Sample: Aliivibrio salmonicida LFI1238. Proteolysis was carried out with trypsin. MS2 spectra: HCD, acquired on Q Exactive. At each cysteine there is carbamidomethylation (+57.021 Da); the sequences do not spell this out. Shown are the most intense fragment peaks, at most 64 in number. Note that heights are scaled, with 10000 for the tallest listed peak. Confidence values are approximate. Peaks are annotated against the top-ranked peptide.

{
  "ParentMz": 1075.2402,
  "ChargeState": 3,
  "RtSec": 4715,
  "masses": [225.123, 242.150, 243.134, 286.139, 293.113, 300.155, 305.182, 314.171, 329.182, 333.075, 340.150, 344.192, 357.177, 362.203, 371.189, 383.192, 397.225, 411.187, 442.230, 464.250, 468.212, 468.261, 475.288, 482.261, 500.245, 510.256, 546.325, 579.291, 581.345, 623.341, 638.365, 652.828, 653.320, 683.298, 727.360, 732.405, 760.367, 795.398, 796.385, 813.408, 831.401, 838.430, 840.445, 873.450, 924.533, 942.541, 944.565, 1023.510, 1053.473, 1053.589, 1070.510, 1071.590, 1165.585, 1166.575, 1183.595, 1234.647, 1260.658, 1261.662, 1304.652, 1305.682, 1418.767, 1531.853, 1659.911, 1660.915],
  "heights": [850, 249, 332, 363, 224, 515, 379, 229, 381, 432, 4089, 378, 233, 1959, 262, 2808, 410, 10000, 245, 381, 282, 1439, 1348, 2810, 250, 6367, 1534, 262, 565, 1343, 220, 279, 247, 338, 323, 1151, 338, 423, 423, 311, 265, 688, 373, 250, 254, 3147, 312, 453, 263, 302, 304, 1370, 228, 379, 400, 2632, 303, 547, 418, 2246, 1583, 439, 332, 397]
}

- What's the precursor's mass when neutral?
  3222.699 Da, obtained as 3 × (m/z − 1.00728).

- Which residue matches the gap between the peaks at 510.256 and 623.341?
  Gap 113.085: leucine or isoleucine (L/I), residue mass 113.084.

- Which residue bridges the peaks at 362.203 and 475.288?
  The step is 113.085; leucine or isoleucine (L/I) has residue mass 113.084 and matches it.

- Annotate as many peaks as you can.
  305.182 is y3, 362.203 is y4, 475.288 is y5, 546.325 is y6, 732.405 is y7, 942.541 is y9, 1071.590 is y10, 1234.647 is y11, 1305.682 is y12, 1418.767 is y13, 1531.853 is y14, 1659.911 is y16, 225.123 is b2, 340.150 is b3, 411.187 is b4, 510.256 is b5, 623.341 is b6, 838.430 is b8, 1023.510 is b10, 344.192 is y4-H2O, 924.533 is y9-H2O, 1304.652 is b13-H2O, 383.192 is a4, 482.261 is a5, 242.150 is internal GAI, 243.134 is internal LE, 286.139 is internal DAV, 293.113 is internal YE, 300.155 is internal LDA, 314.171 is internal EAL, 329.182 is internal INT, 357.177 is internal GVEA, 397.225 is internal PIW, 468.261 is internal PIWA, 581.345 is internal PIWAI, 638.365 is internal PIWAIG, 1660.915 is y16 iso1

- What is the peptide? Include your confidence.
  #1 [Gln->pyro-Glu]-QLDAVINTQGVEALEGAIIAYEPIWAIGTGK (99%)